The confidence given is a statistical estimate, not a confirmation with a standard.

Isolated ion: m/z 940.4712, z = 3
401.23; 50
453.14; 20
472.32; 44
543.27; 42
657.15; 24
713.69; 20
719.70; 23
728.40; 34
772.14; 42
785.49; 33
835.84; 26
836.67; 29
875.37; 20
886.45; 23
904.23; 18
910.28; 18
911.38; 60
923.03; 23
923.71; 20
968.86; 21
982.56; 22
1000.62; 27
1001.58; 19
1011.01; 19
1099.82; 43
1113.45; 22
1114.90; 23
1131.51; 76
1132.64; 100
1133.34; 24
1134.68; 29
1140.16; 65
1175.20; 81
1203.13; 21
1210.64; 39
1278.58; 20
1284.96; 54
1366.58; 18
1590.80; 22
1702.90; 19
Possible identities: {"DGNNTQLSK[Label:13C(6)]TEFLSFMNTELAAFTK[Label:13C(6)]": "very likely"}
Modifications: a heavy SILAC label on K9 and a heavy SILAC label on K25 | Theoretical neutral mass: 2818.3886 Da | Precursor mass error: +1.1 ppm | Matched intensity: 32% | Protein match: Protein S100-A11 (S100a11, P50543) | Residues whose order the peaks leave open: D1-S14, E19-L20, A22-K25
Labelled peaks:
1131.51 y(10)
401.23 y(3) or b(4)
472.32 y(4)
543.27 y(5)
785.49 y(7)
1000.62 y(9)
835.84 b(15)-H2O²⁺
886.45 y(8)
1113.45 y(10)-H2O
982.56 y(9)-H2O
1278.58 y(11)
1001.58 y(9) 13C
910.28 b(16)²⁺

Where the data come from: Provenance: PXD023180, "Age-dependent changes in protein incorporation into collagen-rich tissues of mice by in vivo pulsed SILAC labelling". Species of origin: Mus musculus. Sample details: treatment: pulsed SILAC heavy lysine diet. Digestion enzyme: trypsin. Peptide fragmentation: CID. Expect fragment mass errors of up to 0.5 m/z.